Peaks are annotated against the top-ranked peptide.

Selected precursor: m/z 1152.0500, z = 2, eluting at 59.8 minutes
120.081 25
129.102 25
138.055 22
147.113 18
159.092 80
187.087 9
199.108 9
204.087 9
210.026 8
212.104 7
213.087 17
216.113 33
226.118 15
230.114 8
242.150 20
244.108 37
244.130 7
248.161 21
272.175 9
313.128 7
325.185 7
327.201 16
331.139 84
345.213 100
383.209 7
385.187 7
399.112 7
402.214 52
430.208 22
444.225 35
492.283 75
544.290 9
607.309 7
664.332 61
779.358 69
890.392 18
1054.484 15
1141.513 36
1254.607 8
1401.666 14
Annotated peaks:
* 147.113 = y1
* 248.161 = y2
* 345.213 = y3
* 492.283 = y4
* 607.309 = y5
* 664.332 = y6
* 779.358 = y7
* 1054.484 = y9
* 1141.513 = y10
* 1254.607 = y11
* 1401.666 = y12
* 244.130 = b3
* 430.208 = b4
* 129.102 = y1-H2O
* 327.201 = y3-H2O
* 890.392 = y8-NH3
* 226.118 = b3-H2O
* 402.214 = a4
* 199.108 = int. PT
* 216.113 = int. GW-CO
* 244.108 = int. GW
* 313.128 = int. SGW-H2O
* 331.139 = int. SGW
* 444.225 = int. SGWL
* 120.081 = immonium F
* 159.092 = immonium W
Rank 1: VSGWLQ[Deamidated]TEFLSFQDGDFPTK
Confidence: fair, 75%
Close rivals: VSGWLQTEFLSFQDGDFPTK as its M+1 isotope [speculative, 20%]
From protein: Acrosin-binding protein (ACRBP, Q8NEB7) | Residues: 456-475 | Organism: Homo sapiens

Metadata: Sample origin: Homo sapiens. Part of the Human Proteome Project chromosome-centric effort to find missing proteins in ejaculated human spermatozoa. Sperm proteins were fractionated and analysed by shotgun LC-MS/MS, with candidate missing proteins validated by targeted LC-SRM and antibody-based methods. The proteins underwent trypsin digestion. Fragmentation was carried out by HCD.